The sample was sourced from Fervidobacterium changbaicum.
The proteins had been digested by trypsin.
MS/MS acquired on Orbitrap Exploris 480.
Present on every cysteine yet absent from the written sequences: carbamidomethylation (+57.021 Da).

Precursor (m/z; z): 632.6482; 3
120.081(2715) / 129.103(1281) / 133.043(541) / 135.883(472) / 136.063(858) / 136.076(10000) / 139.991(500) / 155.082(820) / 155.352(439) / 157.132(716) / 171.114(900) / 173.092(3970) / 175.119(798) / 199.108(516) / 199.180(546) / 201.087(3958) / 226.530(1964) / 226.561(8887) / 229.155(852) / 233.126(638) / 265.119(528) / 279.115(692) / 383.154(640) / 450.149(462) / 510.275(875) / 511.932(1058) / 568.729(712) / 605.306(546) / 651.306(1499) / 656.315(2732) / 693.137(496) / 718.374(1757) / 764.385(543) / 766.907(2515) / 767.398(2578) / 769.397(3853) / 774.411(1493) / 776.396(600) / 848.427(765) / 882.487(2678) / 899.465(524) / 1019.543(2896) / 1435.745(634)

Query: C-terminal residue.
Arginine [R].

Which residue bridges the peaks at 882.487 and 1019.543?
A difference of 137.056 is observed; it matches histidine (H), residue mass 137.059.

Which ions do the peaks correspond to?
{"175.119": "y1 +R", "656.315": "y5", "769.397": "y6 +L", "882.487": "y7 +I", "1019.543": "y8 +H", "510.275": "y8++", "1435.745": "y12", "718.374": "y12++", "766.907": "y13++ +P", "848.427": "y14++ +Y", "201.087": "b2 +AE", "173.092": "a2", "171.114": "internal-LG", "199.108": "internal-PT", "651.306": "internal-PTDSLH", "120.081": "immonium F", "136.076": "immonium Y"}

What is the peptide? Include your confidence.
AEYPTDSLHILGYNFR
Assignment confidence: secure, 99%

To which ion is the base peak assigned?
Identity of m/z 136.076: immonium Y - the immonium ion of tyrosine.

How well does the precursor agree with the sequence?
The error is +0.7 ppm relative to the theoretical m/z of 632.6477.

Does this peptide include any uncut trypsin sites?
None were missed.